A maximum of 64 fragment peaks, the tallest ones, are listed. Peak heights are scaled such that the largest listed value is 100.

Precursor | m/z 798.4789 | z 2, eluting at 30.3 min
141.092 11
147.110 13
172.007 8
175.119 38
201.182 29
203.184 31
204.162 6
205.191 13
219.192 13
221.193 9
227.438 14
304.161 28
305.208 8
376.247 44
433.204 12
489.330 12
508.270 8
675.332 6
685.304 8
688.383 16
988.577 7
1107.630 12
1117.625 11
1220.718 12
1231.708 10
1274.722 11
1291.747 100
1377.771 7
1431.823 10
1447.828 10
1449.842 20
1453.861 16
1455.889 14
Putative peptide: (+304.21)-ALK(+304.21)LEEER - firm, 99%
Modified residues: an iTRAQ 8-plex tag on the N-terminus and an iTRAQ 8-plex tag on K3; Elemental formula: C56[13C]14H122N18[15N]2O21; Calculated monoisotopic mass: 1594.9504 Da; Intensity explained: 29%; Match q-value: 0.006
Fragment annotation: {"175.12": "y1 +R", "304.16": "y2 +E", "433.20": "y3 +E", "675.33": "y5 +LE", "1107.63": "y6 +K(+304.21)", "1220.72": "y7 +L", "376.25": "b1 +(+304.21)-A", "489.33": "b2 +L"}

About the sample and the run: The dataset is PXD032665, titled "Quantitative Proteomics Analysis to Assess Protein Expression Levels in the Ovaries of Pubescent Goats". Taxonomy: Capra hircus. Ovarian proteins extracted, trypsin digested, iTRAQ labelled and pooled; Easy-nLC 1200 C18 nano-LC (60 min gradient) coupled to Orbitrap Exploris 480, nano-ESI positive, data-dependent acquisition with HCD. The protein sample was treated with trypsin for digestion.